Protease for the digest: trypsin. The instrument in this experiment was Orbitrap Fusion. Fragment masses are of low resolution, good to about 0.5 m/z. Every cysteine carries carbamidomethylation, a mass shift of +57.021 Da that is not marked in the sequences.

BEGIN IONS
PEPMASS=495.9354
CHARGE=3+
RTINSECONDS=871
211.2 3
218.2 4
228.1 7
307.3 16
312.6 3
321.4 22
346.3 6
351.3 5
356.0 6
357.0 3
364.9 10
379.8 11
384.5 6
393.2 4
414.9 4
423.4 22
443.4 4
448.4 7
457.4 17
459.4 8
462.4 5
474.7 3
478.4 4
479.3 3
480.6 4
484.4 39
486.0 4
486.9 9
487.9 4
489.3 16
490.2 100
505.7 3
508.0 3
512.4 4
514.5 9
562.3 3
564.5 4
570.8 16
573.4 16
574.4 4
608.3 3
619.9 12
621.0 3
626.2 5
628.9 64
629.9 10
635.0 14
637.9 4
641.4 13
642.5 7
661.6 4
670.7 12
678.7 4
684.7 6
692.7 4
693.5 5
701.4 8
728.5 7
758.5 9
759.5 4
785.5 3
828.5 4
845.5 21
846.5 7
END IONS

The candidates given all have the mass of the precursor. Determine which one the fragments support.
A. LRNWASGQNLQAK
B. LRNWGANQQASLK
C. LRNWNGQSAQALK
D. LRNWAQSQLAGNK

Answer: A

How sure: 0.98
Peaks accounted for: 218.2 is y2, 321.4 is b5++, 346.3 is y3, 351.3 is y6++, 364.9 is b6++, 379.8 is y7++, 423.4 is y8++, 457.4 is b8++, 459.4 is y4, 490.2 is precursor-H2O+++, 514.5 is b9++, 570.8 is b10++, 573.4 is y5, 574.4 is y5 iso1, 635.0 is b11++, 641.4 is b5, 642.5 is b5 iso1, 670.7 is b12++, 701.4 is y6, 728.5 is b6, 758.5 is y7, 759.5 is y7 iso1, 785.5 is b7, 845.5 is y8, 846.5 is y8 iso1